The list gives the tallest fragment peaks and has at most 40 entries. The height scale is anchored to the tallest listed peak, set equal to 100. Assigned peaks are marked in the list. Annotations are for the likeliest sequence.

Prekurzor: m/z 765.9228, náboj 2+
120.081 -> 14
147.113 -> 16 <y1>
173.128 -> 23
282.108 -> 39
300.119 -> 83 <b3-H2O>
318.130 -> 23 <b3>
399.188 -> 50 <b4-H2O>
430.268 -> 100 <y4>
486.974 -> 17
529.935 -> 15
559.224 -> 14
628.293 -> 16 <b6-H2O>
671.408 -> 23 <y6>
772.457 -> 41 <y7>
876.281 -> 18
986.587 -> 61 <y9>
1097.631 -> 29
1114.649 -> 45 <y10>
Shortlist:
1. DTTVQTLTLQPSVK (confidence 0.99)
Formula: C66H115N17O24 | Calculated monoisotopic mass: 1529.8301 Da | Precursor error: +0.6 ppm | Matched intensity: 73% | Cleavages seen: 7 of 13 | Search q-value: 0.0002 | Neutral mass: 1529.831 Da

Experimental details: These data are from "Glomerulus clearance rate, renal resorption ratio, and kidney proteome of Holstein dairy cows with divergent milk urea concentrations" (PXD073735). The sample was obtained from Bos taurus. Experimental condition: strain: German Holstein; material: kidney cortex and medulla; medium: total mixed ration, 15% crude protein. Proteins were proteolysed with trypsin. Data acquired on Q Exactive HF.